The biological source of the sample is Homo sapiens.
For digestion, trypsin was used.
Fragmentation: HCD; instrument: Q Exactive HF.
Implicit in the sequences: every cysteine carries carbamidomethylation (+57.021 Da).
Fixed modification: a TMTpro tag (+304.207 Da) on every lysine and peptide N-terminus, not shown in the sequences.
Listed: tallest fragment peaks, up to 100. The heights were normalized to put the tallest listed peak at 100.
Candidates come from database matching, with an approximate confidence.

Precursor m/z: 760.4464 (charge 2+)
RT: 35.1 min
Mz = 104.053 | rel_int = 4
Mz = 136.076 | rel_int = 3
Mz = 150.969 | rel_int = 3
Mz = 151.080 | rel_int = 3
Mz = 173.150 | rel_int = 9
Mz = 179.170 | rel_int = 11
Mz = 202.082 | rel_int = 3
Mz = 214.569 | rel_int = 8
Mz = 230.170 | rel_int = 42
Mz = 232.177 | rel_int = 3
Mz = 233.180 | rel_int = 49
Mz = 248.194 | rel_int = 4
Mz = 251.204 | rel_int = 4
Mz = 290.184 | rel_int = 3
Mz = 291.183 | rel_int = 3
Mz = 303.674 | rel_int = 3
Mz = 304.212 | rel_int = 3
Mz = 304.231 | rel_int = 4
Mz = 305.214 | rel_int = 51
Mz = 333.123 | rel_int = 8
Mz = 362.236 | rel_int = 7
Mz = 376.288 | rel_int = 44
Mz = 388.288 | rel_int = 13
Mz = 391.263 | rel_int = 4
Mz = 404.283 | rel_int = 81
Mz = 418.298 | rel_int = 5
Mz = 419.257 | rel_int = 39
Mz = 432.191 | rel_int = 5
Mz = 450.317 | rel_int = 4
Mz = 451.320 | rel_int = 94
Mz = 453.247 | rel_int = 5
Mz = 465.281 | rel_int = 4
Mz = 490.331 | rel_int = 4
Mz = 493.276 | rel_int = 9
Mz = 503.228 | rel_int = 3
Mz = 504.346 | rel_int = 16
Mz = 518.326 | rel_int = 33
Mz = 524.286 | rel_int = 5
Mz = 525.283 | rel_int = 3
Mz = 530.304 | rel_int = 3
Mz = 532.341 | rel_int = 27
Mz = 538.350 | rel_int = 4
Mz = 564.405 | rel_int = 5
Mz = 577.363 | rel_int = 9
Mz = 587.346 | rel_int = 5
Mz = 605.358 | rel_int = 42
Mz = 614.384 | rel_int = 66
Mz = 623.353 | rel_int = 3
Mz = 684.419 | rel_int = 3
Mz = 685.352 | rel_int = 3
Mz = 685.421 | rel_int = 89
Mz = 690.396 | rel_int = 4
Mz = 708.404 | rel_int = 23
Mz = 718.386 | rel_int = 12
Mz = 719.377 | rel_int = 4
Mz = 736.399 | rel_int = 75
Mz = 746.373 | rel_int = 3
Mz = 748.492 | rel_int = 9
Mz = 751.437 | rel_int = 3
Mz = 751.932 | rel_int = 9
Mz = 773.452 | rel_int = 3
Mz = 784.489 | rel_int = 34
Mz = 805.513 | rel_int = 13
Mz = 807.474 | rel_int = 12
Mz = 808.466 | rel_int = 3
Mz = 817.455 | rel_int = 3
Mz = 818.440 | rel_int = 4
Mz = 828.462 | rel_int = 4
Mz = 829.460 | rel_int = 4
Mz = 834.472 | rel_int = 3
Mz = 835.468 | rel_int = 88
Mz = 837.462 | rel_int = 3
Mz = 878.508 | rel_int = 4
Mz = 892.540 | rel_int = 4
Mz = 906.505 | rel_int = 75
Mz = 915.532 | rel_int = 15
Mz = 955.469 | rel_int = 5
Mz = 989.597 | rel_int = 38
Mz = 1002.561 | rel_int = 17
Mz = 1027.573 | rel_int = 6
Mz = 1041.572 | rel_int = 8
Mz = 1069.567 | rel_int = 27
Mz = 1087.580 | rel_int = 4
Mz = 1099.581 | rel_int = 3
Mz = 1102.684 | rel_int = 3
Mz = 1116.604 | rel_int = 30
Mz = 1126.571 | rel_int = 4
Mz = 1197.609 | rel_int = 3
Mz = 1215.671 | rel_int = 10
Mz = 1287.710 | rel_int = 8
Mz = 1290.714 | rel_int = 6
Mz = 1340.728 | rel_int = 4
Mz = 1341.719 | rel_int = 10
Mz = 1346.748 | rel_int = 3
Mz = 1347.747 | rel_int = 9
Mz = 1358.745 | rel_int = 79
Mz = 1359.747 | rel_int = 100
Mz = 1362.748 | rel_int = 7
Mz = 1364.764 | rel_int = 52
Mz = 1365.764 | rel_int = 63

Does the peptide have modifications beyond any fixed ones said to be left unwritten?
No reportable modification.

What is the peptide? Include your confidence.
VNSMVAYK (99%)

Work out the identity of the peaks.
m/z 104.053: imm(M)
m/z 136.076: imm(Y)
m/z 202.082: internal-NS
m/z 305.214: cleaved tag
m/z 333.123: internal-NSM
m/z 376.288: a1
m/z 404.283: b1
m/z 432.191: internal-NSMV
m/z 451.320: y1
m/z 490.331: a2
m/z 493.276: y6-NH3 2+
m/z 518.326: b2
m/z 577.363: a3
m/z 587.346: b3-H2O
m/z 605.358: b3
m/z 614.384: y2
m/z 685.421: y3
m/z 708.404: a4
m/z 718.386: b4-H2O
m/z 719.377: b4-NH3
m/z 736.399: b4
m/z 751.437: prec-H2O 2+
m/z 751.932: prec-NH3 2+
m/z 784.489: y4
m/z 807.474: a5
m/z 817.455: b5-H2O
m/z 818.440: b5-NH3
m/z 835.468: b5
m/z 878.508: a6
m/z 906.505: b6
m/z 915.532: y5
m/z 1002.561: y6
m/z 1041.572: a7
m/z 1069.567: b7
m/z 1099.581: y7-NH3
m/z 1116.604: y7

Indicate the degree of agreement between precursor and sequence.
Calculated m/z 760.4435 implies an error of +3.8 ppm.

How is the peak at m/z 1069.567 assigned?
m/z 1069.567: b7, the first 7 residues (VNSMVAY), charge 1+.